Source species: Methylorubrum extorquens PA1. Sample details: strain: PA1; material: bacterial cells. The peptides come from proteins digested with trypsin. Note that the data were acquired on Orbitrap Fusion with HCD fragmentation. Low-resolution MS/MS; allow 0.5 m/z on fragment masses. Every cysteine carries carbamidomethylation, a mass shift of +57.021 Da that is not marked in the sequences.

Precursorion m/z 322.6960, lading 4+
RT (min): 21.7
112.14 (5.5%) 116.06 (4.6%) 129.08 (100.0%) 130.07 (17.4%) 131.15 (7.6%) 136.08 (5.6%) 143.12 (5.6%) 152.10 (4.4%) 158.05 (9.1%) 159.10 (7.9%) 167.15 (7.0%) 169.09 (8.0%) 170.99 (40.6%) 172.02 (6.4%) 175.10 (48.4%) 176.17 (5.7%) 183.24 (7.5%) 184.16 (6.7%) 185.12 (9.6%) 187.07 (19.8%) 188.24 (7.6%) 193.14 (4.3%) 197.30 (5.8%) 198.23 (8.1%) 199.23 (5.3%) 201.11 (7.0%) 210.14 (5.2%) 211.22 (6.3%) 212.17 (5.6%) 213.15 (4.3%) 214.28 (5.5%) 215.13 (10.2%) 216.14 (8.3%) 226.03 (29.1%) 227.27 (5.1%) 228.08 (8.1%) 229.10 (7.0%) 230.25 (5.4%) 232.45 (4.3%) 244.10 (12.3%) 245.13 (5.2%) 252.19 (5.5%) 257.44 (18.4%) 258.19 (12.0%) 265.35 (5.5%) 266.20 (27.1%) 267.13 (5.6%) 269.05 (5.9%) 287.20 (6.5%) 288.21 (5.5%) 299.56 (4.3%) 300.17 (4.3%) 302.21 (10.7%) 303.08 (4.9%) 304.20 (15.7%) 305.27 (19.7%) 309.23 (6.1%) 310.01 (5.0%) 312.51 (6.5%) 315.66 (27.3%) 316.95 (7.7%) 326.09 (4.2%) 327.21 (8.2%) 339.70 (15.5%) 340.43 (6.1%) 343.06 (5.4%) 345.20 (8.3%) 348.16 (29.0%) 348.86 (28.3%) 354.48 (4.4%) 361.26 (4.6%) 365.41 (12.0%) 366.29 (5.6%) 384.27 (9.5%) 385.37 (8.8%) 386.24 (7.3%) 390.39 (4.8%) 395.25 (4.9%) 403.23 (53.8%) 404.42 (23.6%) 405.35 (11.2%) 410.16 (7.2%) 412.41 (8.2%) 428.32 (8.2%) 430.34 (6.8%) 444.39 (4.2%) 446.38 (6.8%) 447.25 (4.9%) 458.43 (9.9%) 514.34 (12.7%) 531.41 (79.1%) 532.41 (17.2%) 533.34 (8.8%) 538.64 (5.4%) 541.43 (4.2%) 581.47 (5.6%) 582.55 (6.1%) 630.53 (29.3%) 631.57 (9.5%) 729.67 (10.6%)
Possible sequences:
#1 TDKTIVVKVER [0.99]
Chemical formula: C56H102N16O18
Monoisotopic mass: 1286.7558 Da
Error: -0.7 ppm
Matched intensity: 30%
Cleavages seen: 8 of 10
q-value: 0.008
Organism: Methylorubrum extorquens
Ion assignments: 531.41 (y4) | 403.23 (y3) | 175.10 (y1) | 630.53 (y5) | 315.66 (y5^2+ or y8^3+) | 532.41 (y4 13C) | 304.20 (y2) | 514.34 (y4-17) | 244.10 (y6^3+) | 365.41 (y6^2+) | 729.67 (y6) | 631.57 (y5 13C) | 345.20 (b3) | 327.21 (b3-18) | 428.32 (b4-18) | 446.38 (b4)